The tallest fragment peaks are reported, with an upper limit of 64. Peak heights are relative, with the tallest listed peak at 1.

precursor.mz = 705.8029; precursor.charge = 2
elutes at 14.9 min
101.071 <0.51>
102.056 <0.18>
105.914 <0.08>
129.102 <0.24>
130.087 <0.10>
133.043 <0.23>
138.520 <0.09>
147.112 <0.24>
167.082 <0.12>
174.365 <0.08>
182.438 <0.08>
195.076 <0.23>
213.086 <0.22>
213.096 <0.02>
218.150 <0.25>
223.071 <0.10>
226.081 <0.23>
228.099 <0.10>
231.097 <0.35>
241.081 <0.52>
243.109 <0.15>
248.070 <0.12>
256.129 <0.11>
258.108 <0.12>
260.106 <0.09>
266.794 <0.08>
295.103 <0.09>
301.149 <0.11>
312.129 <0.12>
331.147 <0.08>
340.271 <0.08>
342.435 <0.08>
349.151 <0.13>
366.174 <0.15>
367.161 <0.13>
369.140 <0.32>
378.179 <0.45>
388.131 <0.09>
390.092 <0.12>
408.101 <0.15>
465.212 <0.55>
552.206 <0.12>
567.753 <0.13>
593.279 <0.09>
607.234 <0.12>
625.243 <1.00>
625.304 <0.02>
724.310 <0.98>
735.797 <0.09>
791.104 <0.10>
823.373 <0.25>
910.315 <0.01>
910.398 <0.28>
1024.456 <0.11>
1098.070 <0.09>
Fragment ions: Imm-Q at 101.071 | a1 at 102.056 | y1-H2O at 129.102 | y1-NH3 at 130.087 | Imm-C(cam) at 133.043 | y1 at 147.112 | y2 at 218.150 | a2 at 231.097 | b2-H2O at 241.081 | int(QN) at 243.109 | int(C(cam)S) at 248.070 | int(EQ) at 258.108 | int(VC(cam)) at 260.106 | int(NSV) at 301.149 | b3-H2O at 369.140 | y3 at 378.179 | int(C(cam)SC(cam)-H2O) at 390.092 | int(C(cam)SC(cam)) at 408.101 | y4 at 465.212 | y10-H2O 2+ at 567.753 | y5-H2O at 607.234 | y5 at 625.243 | y6 at 724.310 | y7 at 823.373 | y9 at 1024.456
ID: EEQNSVVC(cam)SC(cam)AK
Match probability: 99%
Not ruled out: none
Modifications: carbamidomethylation on C8 and carbamidomethylation on C10 | Formula: C54H91N17O23S2 | Monoisotopic mass: 1409.5915 Da | Error: -0.2 ppm | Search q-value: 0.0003 | Neutral mass: 1409.591 Da

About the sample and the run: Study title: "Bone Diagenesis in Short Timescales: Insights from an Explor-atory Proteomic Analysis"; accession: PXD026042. The sample is from Rattus rattus. The digest was prepared with trypsin. MS/MS acquired on Q Exactive HF.